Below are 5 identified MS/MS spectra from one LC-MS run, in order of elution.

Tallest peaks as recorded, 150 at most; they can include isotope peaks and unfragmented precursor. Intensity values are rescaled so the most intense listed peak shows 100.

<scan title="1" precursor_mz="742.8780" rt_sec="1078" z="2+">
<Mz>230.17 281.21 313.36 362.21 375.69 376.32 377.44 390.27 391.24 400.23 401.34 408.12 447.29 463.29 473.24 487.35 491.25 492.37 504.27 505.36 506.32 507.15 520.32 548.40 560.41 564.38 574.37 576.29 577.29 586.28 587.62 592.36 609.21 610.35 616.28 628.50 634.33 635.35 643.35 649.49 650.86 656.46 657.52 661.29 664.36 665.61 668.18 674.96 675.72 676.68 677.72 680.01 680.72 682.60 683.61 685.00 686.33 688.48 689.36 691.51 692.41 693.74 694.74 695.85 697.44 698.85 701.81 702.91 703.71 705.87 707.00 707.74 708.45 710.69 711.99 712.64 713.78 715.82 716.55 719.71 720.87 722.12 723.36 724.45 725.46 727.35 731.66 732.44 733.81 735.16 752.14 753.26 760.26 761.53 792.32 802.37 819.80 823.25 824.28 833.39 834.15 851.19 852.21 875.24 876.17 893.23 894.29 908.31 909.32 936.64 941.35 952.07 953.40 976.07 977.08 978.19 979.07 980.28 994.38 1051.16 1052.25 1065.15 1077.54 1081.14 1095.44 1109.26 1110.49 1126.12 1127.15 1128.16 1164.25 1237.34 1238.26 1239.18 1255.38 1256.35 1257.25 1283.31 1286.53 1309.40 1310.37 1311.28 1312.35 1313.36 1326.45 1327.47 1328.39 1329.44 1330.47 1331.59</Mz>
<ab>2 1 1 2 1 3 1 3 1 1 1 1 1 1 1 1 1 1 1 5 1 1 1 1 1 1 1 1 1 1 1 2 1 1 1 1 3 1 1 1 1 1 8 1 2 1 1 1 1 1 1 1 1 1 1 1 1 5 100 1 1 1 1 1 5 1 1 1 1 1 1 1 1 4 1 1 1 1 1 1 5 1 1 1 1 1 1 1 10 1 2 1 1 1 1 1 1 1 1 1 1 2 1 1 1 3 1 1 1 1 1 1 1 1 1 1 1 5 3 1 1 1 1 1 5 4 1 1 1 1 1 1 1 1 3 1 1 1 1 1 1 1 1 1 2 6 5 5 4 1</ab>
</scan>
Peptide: (tmt)-C(cam)TTC(cam)VEEK(tmt) (prob. 99%)
Modifications: a TMT 6/10/11-plex tag on the N-terminus, carbamidomethylation on C1, carbamidomethylation on C4 and a TMT 6/10/11-plex tag on K8
Matched intensity: 19%
Measured neutral mass: 1483.741 Da
Stretches of unproven order: C4-V5
Peak annotations: y1 +K(tmt) at 376.32, y2 +E at 505.36, y3 +E at 634.33, y5 +C(cam)V at 893.23, y6 +T at 994.38, y7 +T at 1095.44, b1 +(tmt)-C(cam) at 390.27, b5 at 851.19, b6 +E at 980.28, b7 +E at 1109.26, p-H2O 2+ at 733.81, y1 isotope at 377.44, b1 isotope at 391.24, y2 isotope at 506.32, y3 isotope at 635.35, b5 isotope at 852.21, y5 isotope at 894.29

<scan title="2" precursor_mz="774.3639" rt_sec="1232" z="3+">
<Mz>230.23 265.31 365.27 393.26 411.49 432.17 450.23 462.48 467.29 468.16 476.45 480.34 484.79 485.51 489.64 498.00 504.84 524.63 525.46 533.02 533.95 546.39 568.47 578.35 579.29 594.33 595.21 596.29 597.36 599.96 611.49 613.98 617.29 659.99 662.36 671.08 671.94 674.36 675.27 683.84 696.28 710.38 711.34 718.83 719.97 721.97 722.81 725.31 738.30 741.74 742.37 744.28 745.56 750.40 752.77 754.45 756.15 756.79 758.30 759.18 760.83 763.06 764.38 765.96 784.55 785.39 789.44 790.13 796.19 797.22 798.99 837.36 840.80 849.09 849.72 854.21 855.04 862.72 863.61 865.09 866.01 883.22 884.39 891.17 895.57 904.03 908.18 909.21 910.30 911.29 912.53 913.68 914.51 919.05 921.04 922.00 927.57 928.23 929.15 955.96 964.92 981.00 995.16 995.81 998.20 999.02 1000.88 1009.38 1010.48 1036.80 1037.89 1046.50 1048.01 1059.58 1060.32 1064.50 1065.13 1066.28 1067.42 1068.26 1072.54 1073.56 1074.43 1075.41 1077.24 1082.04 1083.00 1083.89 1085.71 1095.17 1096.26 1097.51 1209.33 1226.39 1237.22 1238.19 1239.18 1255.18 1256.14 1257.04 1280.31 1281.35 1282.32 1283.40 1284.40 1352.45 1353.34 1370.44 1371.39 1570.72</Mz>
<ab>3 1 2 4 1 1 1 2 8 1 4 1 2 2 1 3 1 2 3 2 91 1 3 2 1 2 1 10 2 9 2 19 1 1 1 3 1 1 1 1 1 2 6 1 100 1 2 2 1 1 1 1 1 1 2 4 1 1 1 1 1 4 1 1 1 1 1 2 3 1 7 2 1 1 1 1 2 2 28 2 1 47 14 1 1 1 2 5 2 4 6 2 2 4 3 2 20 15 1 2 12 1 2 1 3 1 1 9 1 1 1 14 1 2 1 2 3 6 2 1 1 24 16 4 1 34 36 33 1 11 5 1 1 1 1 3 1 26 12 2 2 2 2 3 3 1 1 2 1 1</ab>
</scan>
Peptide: (tmt)-YSNK(tmt)DC(cam)PDSAEEYER (prob. 99%)
Modifications: a TMT 6/10/11-plex tag on the N-terminus, a TMT 6/10/11-plex tag on K4 and carbamidomethylation on C6
Matched intensity: 57%
Measured neutral mass: 2320.070 Da
Stretches of unproven order: S2-K4
Peak annotations: y4 at 596.29, y5 +E at 725.31, y6 +A at 796.19, y7 +S at 883.22, y8 +D at 998.20, y9 +P at 1095.17, y10 +C(cam) at 1255.18, y11 +D at 1370.44, y14 2+ +SNK(tmt) at 964.92, b5 at 1066.28, b5 2+ at 533.95, b6 2+ +C(cam) at 613.98, b8 2+ +PD at 719.97, b10 2+ +SA at 798.99, b11 2+ +E at 863.61, b12 2+ +E at 927.57, b13 2+ +Y at 1009.38, b14 2+ +E at 1073.56, y3 or b4-H2O 2+ at 467.29, y4 isotope at 597.36, y6 isotope at 797.22, y7 isotope at 884.39, y8 isotope at 999.02, b5 isotope at 1067.42, y9 isotope at 1096.26, y10 isotope at 1256.14, y11 isotope at 1371.39

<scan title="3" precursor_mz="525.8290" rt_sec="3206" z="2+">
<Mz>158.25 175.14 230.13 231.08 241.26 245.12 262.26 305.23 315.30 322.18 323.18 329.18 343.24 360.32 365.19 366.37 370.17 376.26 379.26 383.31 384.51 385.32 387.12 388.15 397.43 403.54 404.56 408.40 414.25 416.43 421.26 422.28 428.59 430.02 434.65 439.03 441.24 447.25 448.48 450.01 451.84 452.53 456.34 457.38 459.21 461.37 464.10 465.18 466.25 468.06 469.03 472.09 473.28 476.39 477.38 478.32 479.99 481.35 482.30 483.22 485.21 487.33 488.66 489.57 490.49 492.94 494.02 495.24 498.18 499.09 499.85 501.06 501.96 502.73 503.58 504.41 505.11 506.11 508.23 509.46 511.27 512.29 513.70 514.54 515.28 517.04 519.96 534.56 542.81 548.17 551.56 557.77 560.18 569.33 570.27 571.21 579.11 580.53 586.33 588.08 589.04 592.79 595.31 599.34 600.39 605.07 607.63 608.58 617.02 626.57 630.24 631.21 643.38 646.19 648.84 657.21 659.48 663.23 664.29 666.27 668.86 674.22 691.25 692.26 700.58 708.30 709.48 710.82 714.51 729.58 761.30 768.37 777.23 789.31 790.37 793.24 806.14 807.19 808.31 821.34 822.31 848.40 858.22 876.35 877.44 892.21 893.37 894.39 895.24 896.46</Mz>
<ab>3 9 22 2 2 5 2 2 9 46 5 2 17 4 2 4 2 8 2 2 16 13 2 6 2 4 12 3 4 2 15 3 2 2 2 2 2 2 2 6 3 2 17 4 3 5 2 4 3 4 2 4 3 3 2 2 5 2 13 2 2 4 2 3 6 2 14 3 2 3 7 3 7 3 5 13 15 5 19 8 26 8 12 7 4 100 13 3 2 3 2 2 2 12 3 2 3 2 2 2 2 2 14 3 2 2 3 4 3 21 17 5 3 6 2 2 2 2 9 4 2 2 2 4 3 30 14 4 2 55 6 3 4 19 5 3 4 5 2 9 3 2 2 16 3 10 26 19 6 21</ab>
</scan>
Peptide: (tmt)-ILIGYSR (prob. 99%)
Modifications: a TMT 6/10/11-plex tag on the N-terminus
Matched intensity: 29%
Measured neutral mass: 1049.643 Da
Stretches of unproven order: none
Peak annotations: y1 +R at 175.14, y4 +GYS at 482.30, y5 +I at 595.31, y6 +L at 708.30, b1 +(tmt)-I at 343.24, b2 +L at 456.34, b3 +I at 569.33, b4 +G at 626.57, b5 +Y at 789.31, b6 +S at 876.35, a1 at 315.30, p-H2O 2+ at 517.04, b2 isotope at 457.38, y4 isotope at 483.22, b3 isotope at 570.27, y6 isotope at 709.48, b5 isotope at 790.37, b6 isotope at 877.44

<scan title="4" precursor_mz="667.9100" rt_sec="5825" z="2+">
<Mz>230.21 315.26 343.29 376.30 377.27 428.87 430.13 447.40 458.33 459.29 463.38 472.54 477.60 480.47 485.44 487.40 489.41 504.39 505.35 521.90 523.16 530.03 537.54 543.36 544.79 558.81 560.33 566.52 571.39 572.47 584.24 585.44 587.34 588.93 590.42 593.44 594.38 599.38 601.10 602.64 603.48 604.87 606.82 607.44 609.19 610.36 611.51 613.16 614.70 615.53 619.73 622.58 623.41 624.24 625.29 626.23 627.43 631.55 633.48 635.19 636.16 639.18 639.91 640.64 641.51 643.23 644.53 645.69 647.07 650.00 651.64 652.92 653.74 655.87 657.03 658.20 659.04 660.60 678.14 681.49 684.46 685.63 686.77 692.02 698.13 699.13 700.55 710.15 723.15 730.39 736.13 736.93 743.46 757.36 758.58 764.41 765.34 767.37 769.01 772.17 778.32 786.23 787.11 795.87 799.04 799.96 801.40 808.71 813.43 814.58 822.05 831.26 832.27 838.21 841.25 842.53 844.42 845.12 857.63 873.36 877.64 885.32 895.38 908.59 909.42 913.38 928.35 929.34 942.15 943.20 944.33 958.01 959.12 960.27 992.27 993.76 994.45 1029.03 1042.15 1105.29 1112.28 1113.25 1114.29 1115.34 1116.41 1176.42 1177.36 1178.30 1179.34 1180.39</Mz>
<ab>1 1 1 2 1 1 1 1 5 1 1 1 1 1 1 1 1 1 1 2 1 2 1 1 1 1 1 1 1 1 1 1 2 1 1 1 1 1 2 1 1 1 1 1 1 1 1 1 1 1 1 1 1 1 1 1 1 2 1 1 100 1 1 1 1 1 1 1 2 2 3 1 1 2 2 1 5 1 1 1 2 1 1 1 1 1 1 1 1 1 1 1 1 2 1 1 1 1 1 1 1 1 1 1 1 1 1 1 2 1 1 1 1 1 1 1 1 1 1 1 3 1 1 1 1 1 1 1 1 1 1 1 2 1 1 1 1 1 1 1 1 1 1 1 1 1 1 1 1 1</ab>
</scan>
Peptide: (tmt)-LDLLM(ox)QK(tmt) (prob. 85%)
Modifications: a TMT 6/10/11-plex tag on the N-terminus, oxidation on M5 and a TMT 6/10/11-plex tag on K7
Matched intensity: 9%
Measured neutral mass: 1333.805 Da
Stretches of unproven order: L1-D2, L3-Q6
Peak annotations: y1 +K(tmt) at 376.30, y5 at 877.64, b2 +(tmt)-LD at 458.33, b5-H2O at 813.43, p-H2O 2+ at 659.04, y1 isotope at 377.27, b2 isotope at 459.29, b5-H2O isotope at 814.58

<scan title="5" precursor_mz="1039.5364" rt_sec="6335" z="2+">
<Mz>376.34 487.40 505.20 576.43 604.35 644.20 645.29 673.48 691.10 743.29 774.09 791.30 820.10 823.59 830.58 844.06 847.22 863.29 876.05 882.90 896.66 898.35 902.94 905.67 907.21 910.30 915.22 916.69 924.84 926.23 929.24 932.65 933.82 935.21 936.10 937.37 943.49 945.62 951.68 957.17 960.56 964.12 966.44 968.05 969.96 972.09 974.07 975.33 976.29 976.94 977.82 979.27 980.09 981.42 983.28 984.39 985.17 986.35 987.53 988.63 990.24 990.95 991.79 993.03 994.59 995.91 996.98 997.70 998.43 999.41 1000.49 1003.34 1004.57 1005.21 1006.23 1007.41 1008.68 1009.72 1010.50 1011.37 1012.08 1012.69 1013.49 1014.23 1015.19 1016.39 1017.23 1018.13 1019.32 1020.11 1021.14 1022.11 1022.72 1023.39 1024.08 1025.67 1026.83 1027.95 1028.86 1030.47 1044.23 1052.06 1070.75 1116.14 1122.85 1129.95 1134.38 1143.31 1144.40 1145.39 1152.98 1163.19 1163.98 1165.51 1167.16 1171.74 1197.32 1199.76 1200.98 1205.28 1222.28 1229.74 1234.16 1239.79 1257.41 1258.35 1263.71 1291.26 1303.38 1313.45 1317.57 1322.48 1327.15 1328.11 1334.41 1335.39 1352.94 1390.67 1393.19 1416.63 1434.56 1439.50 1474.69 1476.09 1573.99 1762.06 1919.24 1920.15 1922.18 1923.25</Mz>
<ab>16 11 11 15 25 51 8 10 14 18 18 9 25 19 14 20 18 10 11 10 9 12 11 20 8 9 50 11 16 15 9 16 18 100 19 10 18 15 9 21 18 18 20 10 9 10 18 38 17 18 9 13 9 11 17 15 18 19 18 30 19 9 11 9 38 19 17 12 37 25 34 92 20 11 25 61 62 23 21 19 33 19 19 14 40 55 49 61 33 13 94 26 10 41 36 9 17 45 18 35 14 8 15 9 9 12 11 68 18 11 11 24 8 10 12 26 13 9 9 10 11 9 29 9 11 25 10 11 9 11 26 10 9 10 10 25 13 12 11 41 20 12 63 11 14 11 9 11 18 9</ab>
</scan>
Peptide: (tmt)-SSTVSEDVEATVPMLQR (prob. 99%)
Modifications: a TMT 6/10/11-plex tag on the N-terminus
Matched intensity: 21%
Measured neutral mass: 2077.058 Da
Stretches of unproven order: S1-T3, A10-T11, P13-R17
Peak annotations: y5 at 644.20, y6 +V at 743.29, y8 +AT at 915.22, y9 +E at 1044.23, y10 +V at 1143.31, y11 +D at 1258.35, y13 +SE at 1474.69, b3 +(tmt)-SST at 505.20, b4 +V at 604.35, b5 +S at 691.10, b6 +E at 820.10, b7 +D at 935.21, b11 at 1335.39, b12 +V at 1434.56, b8-H2O at 1016.39, a7 at 907.21, p-H2O 2+ at 1030.47, y5 isotope at 645.29, b7 isotope at 936.10, y10 isotope at 1144.40

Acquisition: The sample derives from Homo sapiens. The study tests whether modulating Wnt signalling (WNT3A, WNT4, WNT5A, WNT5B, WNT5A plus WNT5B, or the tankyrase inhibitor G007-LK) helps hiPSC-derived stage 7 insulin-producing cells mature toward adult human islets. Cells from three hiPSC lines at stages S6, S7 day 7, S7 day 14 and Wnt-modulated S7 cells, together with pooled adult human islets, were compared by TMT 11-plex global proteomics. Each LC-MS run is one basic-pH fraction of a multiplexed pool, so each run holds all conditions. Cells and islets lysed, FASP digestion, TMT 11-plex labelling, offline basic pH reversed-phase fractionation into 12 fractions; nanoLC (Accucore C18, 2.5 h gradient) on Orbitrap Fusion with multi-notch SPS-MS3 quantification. The digesting enzyme was trypsin. Run on Orbitrap Fusion, fragmented with CID. Fragment masses are of low resolution, good to about 0.5 m/z.